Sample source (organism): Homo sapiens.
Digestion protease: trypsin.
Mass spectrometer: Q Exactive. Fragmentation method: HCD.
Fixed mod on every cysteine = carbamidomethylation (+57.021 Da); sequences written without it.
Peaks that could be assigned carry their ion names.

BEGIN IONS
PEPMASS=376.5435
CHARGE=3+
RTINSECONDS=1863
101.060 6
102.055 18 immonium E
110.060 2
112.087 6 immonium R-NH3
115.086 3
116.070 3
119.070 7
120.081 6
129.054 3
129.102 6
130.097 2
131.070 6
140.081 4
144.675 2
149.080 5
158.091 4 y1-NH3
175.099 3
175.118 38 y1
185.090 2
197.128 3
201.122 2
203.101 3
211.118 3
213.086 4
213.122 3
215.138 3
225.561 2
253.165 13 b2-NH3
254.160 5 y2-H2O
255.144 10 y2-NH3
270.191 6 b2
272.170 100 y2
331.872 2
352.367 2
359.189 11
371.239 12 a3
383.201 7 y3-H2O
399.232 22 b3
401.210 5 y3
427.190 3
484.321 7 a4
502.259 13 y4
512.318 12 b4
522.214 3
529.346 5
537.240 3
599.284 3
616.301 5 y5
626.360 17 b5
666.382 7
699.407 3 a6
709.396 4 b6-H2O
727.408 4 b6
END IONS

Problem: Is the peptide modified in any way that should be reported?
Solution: Modifications to report: none.

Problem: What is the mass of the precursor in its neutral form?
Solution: 1126.609 Da, where the mass equals 3 times (m/z − 1.00728).

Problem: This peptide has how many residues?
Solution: A total of 9 residues.

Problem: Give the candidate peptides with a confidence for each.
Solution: LRELNTEPR [0.99]

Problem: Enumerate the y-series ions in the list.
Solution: y1, y2, y3, y4 and y5.

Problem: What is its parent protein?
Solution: Stabilin-2 (STAB2, Q8WWQ8), residues 369 to 377.

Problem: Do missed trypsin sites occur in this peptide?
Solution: 1, C-terminal to R2.

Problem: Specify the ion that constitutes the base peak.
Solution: The ion observed at m/z 272.170 is y2. It represents the last 2 residues (PR), charge 1+.